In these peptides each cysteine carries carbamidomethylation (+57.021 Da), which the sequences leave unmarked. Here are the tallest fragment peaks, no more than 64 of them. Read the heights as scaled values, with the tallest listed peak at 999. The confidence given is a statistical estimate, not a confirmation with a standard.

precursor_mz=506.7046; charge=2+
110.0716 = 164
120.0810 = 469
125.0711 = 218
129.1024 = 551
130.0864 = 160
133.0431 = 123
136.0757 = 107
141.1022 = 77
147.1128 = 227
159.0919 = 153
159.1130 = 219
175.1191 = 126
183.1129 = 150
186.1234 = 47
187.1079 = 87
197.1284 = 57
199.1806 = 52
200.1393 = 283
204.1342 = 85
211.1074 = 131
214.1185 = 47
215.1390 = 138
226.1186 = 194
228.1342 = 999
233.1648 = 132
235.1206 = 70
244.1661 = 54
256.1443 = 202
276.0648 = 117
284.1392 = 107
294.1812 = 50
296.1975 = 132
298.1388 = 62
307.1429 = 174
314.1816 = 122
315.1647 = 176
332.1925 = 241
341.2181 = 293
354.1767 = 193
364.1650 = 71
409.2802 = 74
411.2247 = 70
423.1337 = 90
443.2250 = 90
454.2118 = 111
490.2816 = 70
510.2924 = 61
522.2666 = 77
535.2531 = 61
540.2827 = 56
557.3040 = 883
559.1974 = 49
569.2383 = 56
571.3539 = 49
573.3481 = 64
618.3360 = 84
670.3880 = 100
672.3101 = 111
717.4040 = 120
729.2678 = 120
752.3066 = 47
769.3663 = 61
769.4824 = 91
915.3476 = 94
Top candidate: PWCDFCK
Confidence: 95%
Lower-ranked matches: none in contention
Error: +0.4 ppm; Backbone bonds with an ion: 6 of 6; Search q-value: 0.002; Stretches of unproven order: none
Annotation: 129.10: y1-H2O; 120.08: imm. F; 147.11: y1; 256.14: a2; 307.14: y2; 130.09: y1-NH3; 159.09: imm. W; 133.04: imm. C(cam); 729.27: y5; 454.21: y3; 284.14: b2; 915.35: y6; 569.24: y4; 559.20: b4

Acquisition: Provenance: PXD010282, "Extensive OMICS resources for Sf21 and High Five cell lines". Species listed for the study: Spodoptera frugiperda and Trichoplusia ni. Experimental condition: strain: Sf21; material: cells; extract: tryptic peptides, high pH reversed-phase prefractionated; method: MaxQuant Andromeda peak list, HCD FTMS. Proteolysis: trypsin. Peaks come from MaxQuant's processed lists, in which most multiply charged fragments are given as 1+.